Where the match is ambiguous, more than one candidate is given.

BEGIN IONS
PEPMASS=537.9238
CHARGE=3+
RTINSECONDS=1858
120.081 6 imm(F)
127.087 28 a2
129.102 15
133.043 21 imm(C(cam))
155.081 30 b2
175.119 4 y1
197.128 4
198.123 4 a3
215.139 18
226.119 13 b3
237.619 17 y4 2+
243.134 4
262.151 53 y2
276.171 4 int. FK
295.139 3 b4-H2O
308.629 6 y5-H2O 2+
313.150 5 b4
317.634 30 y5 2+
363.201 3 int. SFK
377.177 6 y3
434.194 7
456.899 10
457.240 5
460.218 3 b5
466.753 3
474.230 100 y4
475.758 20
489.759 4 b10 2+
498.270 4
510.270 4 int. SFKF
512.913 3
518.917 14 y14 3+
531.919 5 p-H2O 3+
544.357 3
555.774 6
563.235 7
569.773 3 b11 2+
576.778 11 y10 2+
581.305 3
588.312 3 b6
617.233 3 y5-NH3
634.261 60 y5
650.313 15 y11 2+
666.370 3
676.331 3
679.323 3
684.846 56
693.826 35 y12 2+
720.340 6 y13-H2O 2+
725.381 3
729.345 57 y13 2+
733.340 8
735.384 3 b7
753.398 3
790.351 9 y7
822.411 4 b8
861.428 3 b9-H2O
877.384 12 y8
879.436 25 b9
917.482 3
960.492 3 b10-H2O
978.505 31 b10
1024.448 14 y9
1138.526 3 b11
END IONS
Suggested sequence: GPASFKFSGVC[+57.0215]PDSR
Posterior probability: 99%
Mods: carbamidomethylation on C11 | Calculated mass: 1610.7511 Da | Explained intensity: 77%

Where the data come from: Conditions of this sample: run type: standard. Dissociation method: HCD. Sample: chemically synthesised peptides.